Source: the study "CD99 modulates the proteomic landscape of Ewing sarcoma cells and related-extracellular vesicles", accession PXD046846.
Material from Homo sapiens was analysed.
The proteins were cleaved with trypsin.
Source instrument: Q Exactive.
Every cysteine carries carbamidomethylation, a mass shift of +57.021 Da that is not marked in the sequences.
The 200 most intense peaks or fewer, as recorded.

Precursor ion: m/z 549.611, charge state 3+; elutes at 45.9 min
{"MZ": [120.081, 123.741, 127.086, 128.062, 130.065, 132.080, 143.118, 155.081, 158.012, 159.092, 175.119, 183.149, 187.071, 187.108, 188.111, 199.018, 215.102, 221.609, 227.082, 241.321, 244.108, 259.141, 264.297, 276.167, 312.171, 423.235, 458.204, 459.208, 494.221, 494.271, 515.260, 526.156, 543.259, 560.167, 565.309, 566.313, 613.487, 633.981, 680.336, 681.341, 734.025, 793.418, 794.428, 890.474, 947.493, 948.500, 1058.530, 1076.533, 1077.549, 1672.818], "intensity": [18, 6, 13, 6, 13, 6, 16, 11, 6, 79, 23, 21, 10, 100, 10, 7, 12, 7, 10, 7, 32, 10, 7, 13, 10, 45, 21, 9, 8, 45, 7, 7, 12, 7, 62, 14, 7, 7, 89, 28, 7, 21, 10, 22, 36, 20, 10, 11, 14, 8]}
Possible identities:
1. DVWGIEGPIDAAFTR, probability 0.99
Modified residues: none | Elemental formula: C75H111N19O23 | Intensity explained: 79% | Backbone bonds with an ion: 12 of 14 | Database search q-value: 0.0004 | Protein: Vitronectin (VTN, P04004) | Position in protein: 198-212 | Measured neutral mass: 1645.811 Da | Residues the ladder does not order: D1-V2, W3-G4
Peaks accounted for: 120.08 (imm F), 127.09 (int(GP-CO)), 155.08 (int(GP)), 159.09 (imm W), 175.12 (y_1), 187.07 (int(EG)), 187.11 (a_2), 188.11 (a_2 iso1), 215.10 (b_2), 244.11 (int(WG)), 259.14 (y_2-NH3), 276.17 (y_2), 423.24 (y_3), 458.20 (b_4), 459.21 (b_4 iso1), 494.27 (y_4), 565.31 (y_5), 566.31 (y_5 iso1), 680.34 (y_6), 681.34 (y_6 iso1), 793.42 (y_7), 794.43 (y_7 iso1), 890.47 (y_8), 947.49 (y_9), 948.50 (y_9 iso1), 1058.53 (y_10-H2O), 1076.53 (y_10)